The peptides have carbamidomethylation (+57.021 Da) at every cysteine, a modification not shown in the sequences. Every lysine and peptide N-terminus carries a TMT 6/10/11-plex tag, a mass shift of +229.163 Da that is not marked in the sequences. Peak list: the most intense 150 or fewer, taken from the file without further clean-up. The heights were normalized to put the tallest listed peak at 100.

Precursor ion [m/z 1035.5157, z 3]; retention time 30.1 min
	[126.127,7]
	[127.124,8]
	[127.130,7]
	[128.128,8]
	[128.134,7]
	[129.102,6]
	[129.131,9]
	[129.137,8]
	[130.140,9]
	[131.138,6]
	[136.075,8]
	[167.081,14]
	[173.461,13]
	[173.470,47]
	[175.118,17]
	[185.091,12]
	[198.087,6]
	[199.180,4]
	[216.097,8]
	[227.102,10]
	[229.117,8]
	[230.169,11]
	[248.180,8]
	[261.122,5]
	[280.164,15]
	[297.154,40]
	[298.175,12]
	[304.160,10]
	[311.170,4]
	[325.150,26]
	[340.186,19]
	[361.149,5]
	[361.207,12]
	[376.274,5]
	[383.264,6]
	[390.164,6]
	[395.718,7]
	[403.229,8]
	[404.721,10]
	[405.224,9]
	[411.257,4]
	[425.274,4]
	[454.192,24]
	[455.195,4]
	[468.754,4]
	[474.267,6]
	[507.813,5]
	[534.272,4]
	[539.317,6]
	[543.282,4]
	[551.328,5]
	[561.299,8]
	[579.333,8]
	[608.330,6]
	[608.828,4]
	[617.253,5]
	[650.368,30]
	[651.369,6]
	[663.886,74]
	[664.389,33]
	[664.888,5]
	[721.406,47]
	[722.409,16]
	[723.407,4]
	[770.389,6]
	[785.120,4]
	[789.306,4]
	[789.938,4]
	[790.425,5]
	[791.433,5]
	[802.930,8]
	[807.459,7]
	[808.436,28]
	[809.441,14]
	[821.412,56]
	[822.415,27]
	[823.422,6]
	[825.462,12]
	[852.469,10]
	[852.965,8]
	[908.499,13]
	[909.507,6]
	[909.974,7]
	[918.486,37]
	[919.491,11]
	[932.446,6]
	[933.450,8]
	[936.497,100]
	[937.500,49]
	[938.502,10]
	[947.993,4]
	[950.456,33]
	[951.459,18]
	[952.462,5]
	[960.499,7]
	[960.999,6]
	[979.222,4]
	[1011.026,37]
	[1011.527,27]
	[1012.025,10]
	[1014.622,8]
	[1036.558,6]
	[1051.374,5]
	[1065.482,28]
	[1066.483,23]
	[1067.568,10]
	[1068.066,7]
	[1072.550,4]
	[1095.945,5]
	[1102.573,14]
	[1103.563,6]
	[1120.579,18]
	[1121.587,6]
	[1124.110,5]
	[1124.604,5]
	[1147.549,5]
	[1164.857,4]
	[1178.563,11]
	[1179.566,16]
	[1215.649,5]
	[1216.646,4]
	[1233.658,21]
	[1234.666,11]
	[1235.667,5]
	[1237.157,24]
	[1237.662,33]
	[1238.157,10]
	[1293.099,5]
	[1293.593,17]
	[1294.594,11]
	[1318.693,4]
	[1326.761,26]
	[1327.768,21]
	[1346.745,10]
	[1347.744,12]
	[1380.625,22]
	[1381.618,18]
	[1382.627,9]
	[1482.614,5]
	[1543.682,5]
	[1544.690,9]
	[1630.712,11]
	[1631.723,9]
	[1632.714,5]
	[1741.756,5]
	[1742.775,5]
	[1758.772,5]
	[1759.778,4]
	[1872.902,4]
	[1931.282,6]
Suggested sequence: FTTAASQPSLIQSYSDLDEPYSAVER (near certain, 99%)
Elemental formula: C134[13C]4H211N32[15N]O48
Precursor error: +2.1 ppm
Protein: Fatty acid synthase subunit beta (CTHT_0037750, G0S867)
Residues: 971-996
Measured neutral mass: 3103.525 Da
Fragment assignments: reporter ion at 126.127, reporter ion at 127.124, reporter ion at 127.130, reporter ion at 128.128, reporter ion at 128.134, reporter ion at 129.131, reporter ion at 129.137, reporter ion at 130.140, reporter ion at 131.138, Imm-Y at 136.075, int(PS-H2O) at 167.081, y1 at 175.118, int(PS) at 185.091, int(SQ-H2O) at 198.087, int(SQ) at 216.097, int(EP) at 227.102, int(DL) at 229.117, whole tag at 230.169, int(PY) at 261.122, int(PSL-H2O) at 280.164, int(PSL) at 298.175, y2 at 304.160, int(EPY) at 390.164, y3 at 403.229, int(PSLI) at 411.257, y4 at 474.267, int(PSLIQ) at 539.317, y5-H2O at 543.282, y5 at 561.299, b3 at 579.333, b4 at 650.368, b4 M+1 at 651.369, b5 at 721.406, b5 M+1 at 722.409, b5 M+2 at 723.407, b6-H2O at 790.425, b6-H2O M+1 at 791.433, b6 at 808.436, b6 M+1 at 809.441, y7 at 821.412, y7 M+1 at 822.415, y7 M+2 at 823.422, a7 at 908.499, a7 M+1 at 909.507, b7-H2O at 918.486, b7-H2O M+1 at 919.491, y8-H2O at 932.446, b7 at 936.497, b7 M+1 at 937.500, b7 M+2 at 938.502, y8 at 950.456, y8 M+1 at 951.459, y8 M+2 at 952.462, y9 at 1065.482, y9 M+1 at 1066.483, b9-H2O at 1102.573, b9 at 1120.579, b9 M+1 at 1121.587, y10 at 1178.563, y10 M+1 at 1179.566, b10-H2O at 1215.649, b10-H2O M+1 at 1216.646, b10 at 1233.658, b10 M+1 at 1234.666, b10 M+2 at 1235.667, y11 at 1293.593, y11 M+1 at 1294.594, b11 at 1346.745, b11 M+1 at 1347.744, y12 at 1380.625, y12 M+1 at 1381.618, y12 M+2 at 1382.627, y13 at 1543.682, y13 M+1 at 1544.690, y14 at 1630.712, y14 M+1 at 1631.723, y14 M+2 at 1632.714, y15-NH3 at 1741.756, y15 at 1758.772, y15 M+1 at 1759.778

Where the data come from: Origin (species): Thermochaetoides thermophila. The sample: strain: CGMCC 3.17990; material: mycelium; medium: CCM medium; time: 3 days growth; temperature: 30, 50 and 55 °C mixed in one TMT set; fraction: 12. Digested with trypsin. Acquisition details: instrument Q Exactive Plus, fragmentation HCD.